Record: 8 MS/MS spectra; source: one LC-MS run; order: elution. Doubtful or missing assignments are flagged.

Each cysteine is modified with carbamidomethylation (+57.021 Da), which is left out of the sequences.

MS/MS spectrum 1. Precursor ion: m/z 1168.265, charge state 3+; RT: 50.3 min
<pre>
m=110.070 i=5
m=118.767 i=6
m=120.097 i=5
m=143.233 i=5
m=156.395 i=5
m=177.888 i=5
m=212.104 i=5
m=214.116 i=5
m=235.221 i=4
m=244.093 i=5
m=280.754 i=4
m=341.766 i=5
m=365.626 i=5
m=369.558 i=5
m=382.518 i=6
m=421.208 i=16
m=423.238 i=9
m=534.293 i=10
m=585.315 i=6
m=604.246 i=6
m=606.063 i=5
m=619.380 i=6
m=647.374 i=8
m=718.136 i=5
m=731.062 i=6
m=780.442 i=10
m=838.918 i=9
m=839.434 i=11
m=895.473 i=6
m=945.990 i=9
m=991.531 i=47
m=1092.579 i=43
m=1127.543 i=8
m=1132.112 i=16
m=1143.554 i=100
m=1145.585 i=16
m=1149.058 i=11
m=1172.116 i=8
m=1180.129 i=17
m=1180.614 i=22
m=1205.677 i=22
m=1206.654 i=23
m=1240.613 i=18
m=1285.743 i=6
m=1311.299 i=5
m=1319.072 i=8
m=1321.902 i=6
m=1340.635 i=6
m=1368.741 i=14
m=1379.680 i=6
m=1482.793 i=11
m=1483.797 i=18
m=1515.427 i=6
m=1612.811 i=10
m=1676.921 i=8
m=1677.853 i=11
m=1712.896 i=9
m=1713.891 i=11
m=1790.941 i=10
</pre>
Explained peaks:
423.238: y3
780.442: y6
991.531: y8
1092.579: y9
1205.677: y10
1368.741: y11
1482.793: y12
1712.896: y14
1180.129: y20 2+
214.116: b2
585.315: b5
1143.554: b10
1240.613: b11
838.918: b15 2+
895.473: b16 2+
945.990: b17 2+
1149.058: b20 2+
212.104: int(PN)
244.093: int(EN)
421.208: int(EPPP)
534.293: int(PPPEL)
1483.797: y12 M+1
1713.891: y14 M+1
Candidates:
- VNSQRPFNAEPPPELLTENYITPNPIFFTR selected as M+1 (90%)
Calculated mass: 3500.7729 Da
From protein: Sulfite oxidase, mitochondrial (SUOX, P51687)

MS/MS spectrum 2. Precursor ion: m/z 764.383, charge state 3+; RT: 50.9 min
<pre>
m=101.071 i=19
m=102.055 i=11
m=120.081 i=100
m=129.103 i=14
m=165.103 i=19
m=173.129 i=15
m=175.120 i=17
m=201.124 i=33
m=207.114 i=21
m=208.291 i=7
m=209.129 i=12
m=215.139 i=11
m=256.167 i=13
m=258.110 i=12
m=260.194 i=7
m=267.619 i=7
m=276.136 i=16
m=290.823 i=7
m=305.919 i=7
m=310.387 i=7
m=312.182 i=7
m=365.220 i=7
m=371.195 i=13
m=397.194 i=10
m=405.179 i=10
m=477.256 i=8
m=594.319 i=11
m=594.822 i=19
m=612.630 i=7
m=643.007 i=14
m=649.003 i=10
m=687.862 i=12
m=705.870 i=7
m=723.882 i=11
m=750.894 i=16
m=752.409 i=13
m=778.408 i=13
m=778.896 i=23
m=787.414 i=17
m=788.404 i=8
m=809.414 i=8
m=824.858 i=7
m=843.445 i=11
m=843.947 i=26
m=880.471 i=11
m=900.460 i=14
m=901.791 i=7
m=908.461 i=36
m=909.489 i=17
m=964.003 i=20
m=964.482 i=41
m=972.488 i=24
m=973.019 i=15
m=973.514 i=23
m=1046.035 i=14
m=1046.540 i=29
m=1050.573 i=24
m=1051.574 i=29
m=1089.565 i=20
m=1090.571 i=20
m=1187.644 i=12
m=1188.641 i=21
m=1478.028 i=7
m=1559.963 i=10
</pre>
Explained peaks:
175.120: y1
209.129: y3 2+
752.409: y6
880.471: y7
1050.573: y9
1187.644: y10
594.319: y10 2+
787.414: y13 2+
843.947: y14 2+
908.461: y15 2+
972.488: y16 2+
1046.035: y17 2+
1089.565: y18 2+
201.124: b2
778.408: y13-H2O 2+
778.896: y13-NH3 2+
900.460: b8-H2O
173.129: a2
371.195: int(QEL)
405.179: int(FQE)
101.071: Q immonium
102.055: E immonium
120.081: F immonium
1046.540: y17 2+ M+1
1051.574: y9 M+1
Candidates:
- LSFQELQ(deam)AWHGLQTFSLER (85%)
Calculated mass: 2290.1382 Da
From protein: Semaphorin-3B (SEMA3B, Q13214)

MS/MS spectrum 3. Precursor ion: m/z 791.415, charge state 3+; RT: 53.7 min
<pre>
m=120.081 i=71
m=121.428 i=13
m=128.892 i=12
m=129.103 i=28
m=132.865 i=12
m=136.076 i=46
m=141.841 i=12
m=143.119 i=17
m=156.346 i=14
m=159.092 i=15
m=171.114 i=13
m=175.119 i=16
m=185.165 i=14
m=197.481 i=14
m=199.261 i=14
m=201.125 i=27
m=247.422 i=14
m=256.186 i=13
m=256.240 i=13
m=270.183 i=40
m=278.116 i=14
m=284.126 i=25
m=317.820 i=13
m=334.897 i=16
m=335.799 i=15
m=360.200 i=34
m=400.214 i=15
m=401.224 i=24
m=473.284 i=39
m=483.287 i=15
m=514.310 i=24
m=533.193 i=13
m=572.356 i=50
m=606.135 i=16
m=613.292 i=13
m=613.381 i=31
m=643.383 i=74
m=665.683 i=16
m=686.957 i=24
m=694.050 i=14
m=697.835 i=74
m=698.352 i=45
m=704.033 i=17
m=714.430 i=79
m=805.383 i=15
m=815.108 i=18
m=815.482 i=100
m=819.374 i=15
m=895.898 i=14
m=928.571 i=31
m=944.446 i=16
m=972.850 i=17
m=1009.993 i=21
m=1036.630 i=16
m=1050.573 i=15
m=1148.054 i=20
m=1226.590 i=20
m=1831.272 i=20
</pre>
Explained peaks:
175.119: y1
360.200: y3
473.284: y4
572.356: y5
643.383: y6
714.430: y7
815.482: y8
928.571: y9
171.114: b2
270.183: b3
401.224: b4
514.310: b5
613.381: b6
143.119: a2
159.092: W immonium
Candidates:
- LGVMLVGWGGNN(deam)GSTLTAAVLANR (80%)
- LGVMLVGWGGN(deam)NGSTLTAAVLANR (20%)
From protein: Inositol-3-phosphate synthase 1 (ISYNA1, Q9NPH2)

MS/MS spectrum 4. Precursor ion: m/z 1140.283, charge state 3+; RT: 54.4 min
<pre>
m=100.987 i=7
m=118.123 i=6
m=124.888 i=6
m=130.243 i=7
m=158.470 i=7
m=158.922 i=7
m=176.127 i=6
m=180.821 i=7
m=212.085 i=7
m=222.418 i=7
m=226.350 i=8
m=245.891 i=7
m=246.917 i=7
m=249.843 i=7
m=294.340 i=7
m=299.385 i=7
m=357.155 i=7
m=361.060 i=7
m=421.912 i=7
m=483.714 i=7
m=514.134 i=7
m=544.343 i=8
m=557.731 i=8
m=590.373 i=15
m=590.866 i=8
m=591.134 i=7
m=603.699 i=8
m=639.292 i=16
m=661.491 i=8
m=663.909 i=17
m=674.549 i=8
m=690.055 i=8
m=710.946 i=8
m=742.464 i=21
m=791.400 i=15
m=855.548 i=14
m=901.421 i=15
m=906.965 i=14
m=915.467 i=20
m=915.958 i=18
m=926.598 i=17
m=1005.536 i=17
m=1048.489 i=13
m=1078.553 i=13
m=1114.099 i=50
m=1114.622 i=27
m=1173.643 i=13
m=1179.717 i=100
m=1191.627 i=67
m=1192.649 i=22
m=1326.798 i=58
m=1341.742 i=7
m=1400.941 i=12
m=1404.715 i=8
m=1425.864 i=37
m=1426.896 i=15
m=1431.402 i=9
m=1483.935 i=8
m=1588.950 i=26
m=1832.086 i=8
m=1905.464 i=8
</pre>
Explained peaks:
742.464: y8
855.548: y9
926.598: y10
1179.717: y13
590.373: y13 2+
1326.798: y14
663.909: y14 2+
1425.864: y15
1588.950: y16
1114.099: y23 2+
1078.553: b10
1191.627: b11
915.467: b18 2+
1173.643: b11-H2O
906.965: b18-NH3 2+
357.155: int(GQGN)
Candidates:
- SVTLEDGKTFIPGQGNNAYVFPGVALGVIAGGIR selected as M+1 (60%)

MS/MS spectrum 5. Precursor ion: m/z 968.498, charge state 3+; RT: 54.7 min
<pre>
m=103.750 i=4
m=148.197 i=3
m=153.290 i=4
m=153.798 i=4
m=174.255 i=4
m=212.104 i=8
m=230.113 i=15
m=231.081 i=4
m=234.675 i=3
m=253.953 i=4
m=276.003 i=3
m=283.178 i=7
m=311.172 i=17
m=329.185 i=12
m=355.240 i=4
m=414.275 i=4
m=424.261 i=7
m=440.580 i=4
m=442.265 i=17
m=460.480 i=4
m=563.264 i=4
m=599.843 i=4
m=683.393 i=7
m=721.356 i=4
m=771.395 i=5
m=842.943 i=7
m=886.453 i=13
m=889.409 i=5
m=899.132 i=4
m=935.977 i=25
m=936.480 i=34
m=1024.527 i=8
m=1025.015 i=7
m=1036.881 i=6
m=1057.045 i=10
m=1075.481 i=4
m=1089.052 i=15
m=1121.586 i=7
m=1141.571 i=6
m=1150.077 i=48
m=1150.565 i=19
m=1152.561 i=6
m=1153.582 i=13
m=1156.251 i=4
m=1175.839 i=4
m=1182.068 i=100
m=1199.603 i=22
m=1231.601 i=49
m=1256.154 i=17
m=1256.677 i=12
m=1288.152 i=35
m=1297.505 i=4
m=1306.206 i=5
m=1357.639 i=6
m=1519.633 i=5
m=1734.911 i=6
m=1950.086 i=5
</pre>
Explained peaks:
683.393: y5
842.943: y15 2+
886.453: y16 2+
1024.527: y18 2+
1089.052: y19 2+
1153.582: y20 2+
1182.068: y21 2+
1231.601: y22 2+
1288.152: y23 2+
230.113: b3
329.185: b4
442.265: b5
1141.571: y9-NH3
1057.045: y19-CH4SO 2+
1150.077: y21-CH4SO 2+
1256.154: y23-CH4SO 2+
212.104: b3-H2O
311.172: b4-H2O
424.261: b5-H2O
414.275: a5
Candidates:
- AASVLVGEELYSGVAADLM(ox)GRDFTIFR (90%)
Calculated mass: 2902.4535 Da
From protein: Semaphorin-3B (SEMA3B, Q13214)

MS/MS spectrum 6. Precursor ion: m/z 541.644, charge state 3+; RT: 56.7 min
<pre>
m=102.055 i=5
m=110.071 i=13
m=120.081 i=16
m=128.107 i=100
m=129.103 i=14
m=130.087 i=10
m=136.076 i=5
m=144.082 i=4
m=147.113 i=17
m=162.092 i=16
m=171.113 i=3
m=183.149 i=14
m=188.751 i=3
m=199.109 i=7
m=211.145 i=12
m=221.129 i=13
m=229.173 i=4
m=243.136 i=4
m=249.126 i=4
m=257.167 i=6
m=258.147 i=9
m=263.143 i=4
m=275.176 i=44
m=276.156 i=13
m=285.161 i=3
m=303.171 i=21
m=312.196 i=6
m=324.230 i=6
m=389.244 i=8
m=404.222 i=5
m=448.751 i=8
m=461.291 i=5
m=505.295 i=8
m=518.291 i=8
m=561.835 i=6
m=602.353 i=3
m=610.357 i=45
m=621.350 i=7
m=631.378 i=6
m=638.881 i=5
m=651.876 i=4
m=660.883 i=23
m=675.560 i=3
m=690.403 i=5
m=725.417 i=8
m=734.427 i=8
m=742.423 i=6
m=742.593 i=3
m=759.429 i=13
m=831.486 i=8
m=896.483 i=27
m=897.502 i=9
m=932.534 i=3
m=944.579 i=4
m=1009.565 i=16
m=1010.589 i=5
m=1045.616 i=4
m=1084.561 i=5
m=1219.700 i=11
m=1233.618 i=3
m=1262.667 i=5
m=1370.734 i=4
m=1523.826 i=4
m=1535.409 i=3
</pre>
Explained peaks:
147.113: y1
276.156: y2
389.244: y3
518.291: y4
631.378: y5
759.429: y6
896.483: y7
448.751: y7 2+
1009.565: y8
505.295: y8 2+
561.835: y9 2+
1219.700: y10
610.357: y10 2+
660.883: y11 2+
734.427: y12 2+
303.171: b2
404.222: b3
129.103: y1-H2O
130.087: y1-NH3
258.147: y2-H2O
651.876: y11-H2O 2+
725.417: y12-H2O 2+
285.161: b2-H2O
128.107: a1
275.176: a2
171.113: int(TP-CO)
183.149: int(PL-CO)
199.109: int(TP)
211.145: int(PL)
221.129: int(FT-CO)
243.136: int(IE)
249.126: int(FT)
312.196: int(TPL)
324.230: int(PLL)
461.291: int(PLLH)
102.055: E immonium
110.071: H immonium
120.081: F immonium
Candidates:
- (ac)-IFTPLLHQIELEK (99%)
Calculated mass: 1621.9079 Da
From protein: Glucose-6-phosphate 1-dehydrogenase (G6PD, P11413)

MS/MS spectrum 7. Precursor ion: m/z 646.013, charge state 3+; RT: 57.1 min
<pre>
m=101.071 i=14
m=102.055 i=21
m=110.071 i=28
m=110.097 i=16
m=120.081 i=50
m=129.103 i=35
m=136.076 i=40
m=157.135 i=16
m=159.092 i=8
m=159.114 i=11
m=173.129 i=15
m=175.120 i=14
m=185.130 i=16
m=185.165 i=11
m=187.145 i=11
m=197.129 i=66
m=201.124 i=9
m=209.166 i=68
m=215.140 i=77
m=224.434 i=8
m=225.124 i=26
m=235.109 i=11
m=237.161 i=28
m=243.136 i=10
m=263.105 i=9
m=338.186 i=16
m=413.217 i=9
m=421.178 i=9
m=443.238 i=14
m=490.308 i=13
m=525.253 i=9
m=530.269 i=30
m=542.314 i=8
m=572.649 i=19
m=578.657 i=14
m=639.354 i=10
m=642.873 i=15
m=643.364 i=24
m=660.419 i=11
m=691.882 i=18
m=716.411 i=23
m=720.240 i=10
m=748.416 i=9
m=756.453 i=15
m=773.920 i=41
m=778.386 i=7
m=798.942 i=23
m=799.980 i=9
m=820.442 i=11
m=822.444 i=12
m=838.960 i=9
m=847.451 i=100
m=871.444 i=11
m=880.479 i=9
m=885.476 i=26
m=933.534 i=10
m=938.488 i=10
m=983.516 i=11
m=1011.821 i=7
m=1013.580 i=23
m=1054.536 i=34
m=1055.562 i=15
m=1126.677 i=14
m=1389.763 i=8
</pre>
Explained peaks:
175.120: y1
443.238: y4
530.269: y5
643.364: y6
756.453: y7
885.476: y8
1013.580: y9
1126.677: y10
642.873: y12 2+
716.411: y13 2+
773.920: y14 2+
847.451: y15 2+
243.136: b2
225.124: b2-H2O
1389.763: b12-NH3
102.055: a1
215.140: a2
120.081: F immonium
Candidates:
- (ac)-SIFDFSALKELLSGPNR (99%)
Calculated mass: 1935.0102 Da
From protein: Phosphoglucomutase-1 (PGM1, P36871)

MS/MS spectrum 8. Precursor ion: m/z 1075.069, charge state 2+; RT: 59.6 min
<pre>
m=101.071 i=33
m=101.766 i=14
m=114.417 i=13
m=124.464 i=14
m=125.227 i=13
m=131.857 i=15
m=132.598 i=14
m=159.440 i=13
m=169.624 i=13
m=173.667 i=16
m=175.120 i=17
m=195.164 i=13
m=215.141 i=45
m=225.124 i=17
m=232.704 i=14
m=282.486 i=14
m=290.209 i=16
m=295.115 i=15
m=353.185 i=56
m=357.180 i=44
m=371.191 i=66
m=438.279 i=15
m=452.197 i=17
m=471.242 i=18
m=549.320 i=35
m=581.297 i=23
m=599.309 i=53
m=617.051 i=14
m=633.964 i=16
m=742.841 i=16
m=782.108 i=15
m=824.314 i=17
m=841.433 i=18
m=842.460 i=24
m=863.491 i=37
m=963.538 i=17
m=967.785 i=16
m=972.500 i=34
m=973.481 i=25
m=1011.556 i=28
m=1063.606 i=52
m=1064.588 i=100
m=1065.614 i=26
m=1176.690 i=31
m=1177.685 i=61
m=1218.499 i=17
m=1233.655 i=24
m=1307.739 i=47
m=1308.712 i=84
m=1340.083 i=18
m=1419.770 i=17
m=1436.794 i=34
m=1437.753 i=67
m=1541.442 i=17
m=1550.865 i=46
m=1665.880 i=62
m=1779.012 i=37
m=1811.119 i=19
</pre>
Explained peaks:
175.120: y1
549.320: y4
963.538: y8
1064.588: y9
1177.685: y10
1308.712: y11
1437.753: y12
1550.865: y13
1665.880: y14
371.191: b3
599.309: b5
841.433: b7
1419.770: y12-H2O
225.124: b2-H2O
353.185: b3-H2O
581.297: b5-H2O
215.141: a2
357.180: int(QLD)
101.071: Q immonium
Candidates:
- EIQLDLEMITVN(deam)TVINFR (98%)
Calculated mass: 2148.1137 Da
From protein: Fibulin-5 (FBLN5, Q9UBX5)

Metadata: Species of origin: Homo sapiens. Digestion enzyme: trypsin. Precursor fragmentation: HCD.